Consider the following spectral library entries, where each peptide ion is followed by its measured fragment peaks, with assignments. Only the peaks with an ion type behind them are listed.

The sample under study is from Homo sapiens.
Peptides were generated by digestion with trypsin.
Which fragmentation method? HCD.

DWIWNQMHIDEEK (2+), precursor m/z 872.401
	1442.685,7 y11
	1329.603,42 y10
	1312.580,6 y10-NH3
	1311.589,3 y10-H2O
	1224.579,2 b9
	1143.522,35 y9
	1126.491,5 y9-NH3
	1111.491,5 b8
	1029.474,8 y8
	1012.448,9 y8-NH3
	1011.462,3 y8-H2O
	901.418,17 y7
	863.890,6 p-NH3²⁺
	863.394,2 p-H2O²⁺
	843.388,3 b6
	814.886,3 y12²⁺
	770.375,24 y6
	721.847,13 y11²⁺
	713.334,2 y11-NH3²⁺
	665.304,17 y10²⁺
	656.791,9 y10-NH3²⁺
	633.315,11 y5
	601.282,6 b4
	572.263,3 y9²⁺
	520.230,17 y4
	511.212,2 int. NQMH
	429.192,3 int. WNQ
	415.202,23 b3
	405.201,5 y3
	387.191,6 y3-H2O
	302.116,100 b2
	301.132,3 int. WN
	300.173,5 int. WI
	284.106,17 b2-H2O
	276.158,9 y2
	274.121,37 a2
	272.178,5 int. WI-CO
	258.147,8 y2-H2O
	159.093,11 immonium W
	147.114,8 y1
	130.088,3 y1-NH3
	129.104,5 y1-H2O
	110.073,2 immonium H
How sure: 99%

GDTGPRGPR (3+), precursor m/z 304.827
	622.345,7 y6-NH3
	565.319,9 y5-NH3
	468.269,4 y4-NH3
	428.227,12 y8²⁺
	419.220,23 y8-H2O²⁺
	370.712,100 y7²⁺
	362.201,10 y7-NH3²⁺
	361.707,6 y7-H2O²⁺
	329.193,15 y3
	320.188,55 y6²⁺
	311.675,12 y6-NH3²⁺
	291.677,29 y5²⁺
	283.164,15 y5-NH3²⁺
	272.172,6 y2
	255.146,5 y2-NH3
	175.119,26 y1
	173.056,20 b2
	159.077,6 int. TG
	158.093,4 y1-NH3
	145.061,27 a2
	141.066,4 int. TG-H2O
	131.082,4 int. TG-CO
	112.087,11 immonium R-NH3
	88.040,30 immonium D
	74.061,28 immonium T
	70.066,50 immonium P
How sure: 99%